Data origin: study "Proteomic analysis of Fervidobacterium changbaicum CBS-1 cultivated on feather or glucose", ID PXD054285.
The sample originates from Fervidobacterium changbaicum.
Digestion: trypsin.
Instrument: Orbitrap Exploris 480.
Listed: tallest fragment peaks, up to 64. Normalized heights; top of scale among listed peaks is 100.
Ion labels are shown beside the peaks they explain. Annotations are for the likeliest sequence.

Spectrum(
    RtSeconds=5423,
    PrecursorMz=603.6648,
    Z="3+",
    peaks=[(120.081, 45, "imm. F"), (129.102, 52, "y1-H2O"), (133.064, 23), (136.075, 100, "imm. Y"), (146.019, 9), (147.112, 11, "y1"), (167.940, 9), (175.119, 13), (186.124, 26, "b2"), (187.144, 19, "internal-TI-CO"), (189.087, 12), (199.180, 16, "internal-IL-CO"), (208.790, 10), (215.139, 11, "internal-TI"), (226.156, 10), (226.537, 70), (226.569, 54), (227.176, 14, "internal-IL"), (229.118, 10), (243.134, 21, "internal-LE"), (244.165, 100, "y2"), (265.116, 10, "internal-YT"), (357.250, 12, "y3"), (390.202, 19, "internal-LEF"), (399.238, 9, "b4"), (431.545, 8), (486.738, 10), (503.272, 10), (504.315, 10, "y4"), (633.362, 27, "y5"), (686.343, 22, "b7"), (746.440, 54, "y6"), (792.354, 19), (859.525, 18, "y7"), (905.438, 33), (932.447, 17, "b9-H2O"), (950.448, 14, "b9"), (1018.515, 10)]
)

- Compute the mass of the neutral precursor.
  With 1.00728 as the proton mass, (m/z − 1.00728) × 3 = 1807.973 Da.

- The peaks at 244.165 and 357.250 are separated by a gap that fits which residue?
  Difference 113.085, in line with leucine or isoleucine (L/I) (residue mass 113.084).

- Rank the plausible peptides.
  * GKNVSEAYTILEFLPK | 99%

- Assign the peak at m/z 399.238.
  Ion b4 is the peak at m/z 399.238: the first 4 residues (GKNV), charge 1+.

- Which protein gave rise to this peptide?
  Large ribosomal subunit protein uL22 (rplV, A0ABX5QRW4), residues 54 to 69.